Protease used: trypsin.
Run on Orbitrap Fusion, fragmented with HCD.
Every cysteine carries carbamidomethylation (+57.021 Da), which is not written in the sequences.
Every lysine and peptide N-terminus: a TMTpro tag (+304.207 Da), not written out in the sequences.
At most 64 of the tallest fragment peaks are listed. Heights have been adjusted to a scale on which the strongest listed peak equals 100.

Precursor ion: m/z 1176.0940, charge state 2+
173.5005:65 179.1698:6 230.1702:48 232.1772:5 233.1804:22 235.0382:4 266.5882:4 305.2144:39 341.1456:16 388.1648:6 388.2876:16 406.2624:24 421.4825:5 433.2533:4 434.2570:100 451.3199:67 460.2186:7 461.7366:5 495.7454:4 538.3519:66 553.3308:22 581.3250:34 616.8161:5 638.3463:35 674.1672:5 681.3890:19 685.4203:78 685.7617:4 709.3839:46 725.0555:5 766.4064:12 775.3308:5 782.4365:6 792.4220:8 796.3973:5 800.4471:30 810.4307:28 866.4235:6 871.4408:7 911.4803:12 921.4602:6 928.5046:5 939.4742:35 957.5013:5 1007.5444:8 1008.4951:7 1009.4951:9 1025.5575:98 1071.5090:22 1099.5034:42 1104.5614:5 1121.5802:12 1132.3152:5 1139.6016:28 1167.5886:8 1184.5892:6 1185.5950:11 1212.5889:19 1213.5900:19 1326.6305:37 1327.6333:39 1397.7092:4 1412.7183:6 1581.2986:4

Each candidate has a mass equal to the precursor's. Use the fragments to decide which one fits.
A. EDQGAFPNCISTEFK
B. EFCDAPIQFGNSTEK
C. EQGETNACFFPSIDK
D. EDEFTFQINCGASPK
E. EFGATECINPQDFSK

Best fit: E

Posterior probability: 99%
Peak identities:
- b1, 434.26
- y6, 1025.56
- y3, 685.42
- y1, 451.32
- y2, 538.35
- b4, 709.38
- b7, 1099.50
- b9 isotope, 1327.63
- cleaved tag, 305.21
- b9, 1326.63
- b3, 638.35
- b6, 939.47
- b2, 581.33
- y4, 800.45
- b5, 810.43
- y7, 1139.60
- a1, 406.26
- a7, 1071.51
- a2, 553.33
- b8 isotope, 1213.59
- b8, 1212.59
- a4, 681.39
- PQD internal, 341.15
- y5-NH3, 911.48
- parent-NH3^2, 1167.59
- b5-H2O, 792.42
- y6-H2O, 1007.54
- a8, 1184.59
- y4-H2O, 782.44
- y9, 1412.72
- CIN internal, 388.16
- b6-H2O, 921.46
- y5, 928.50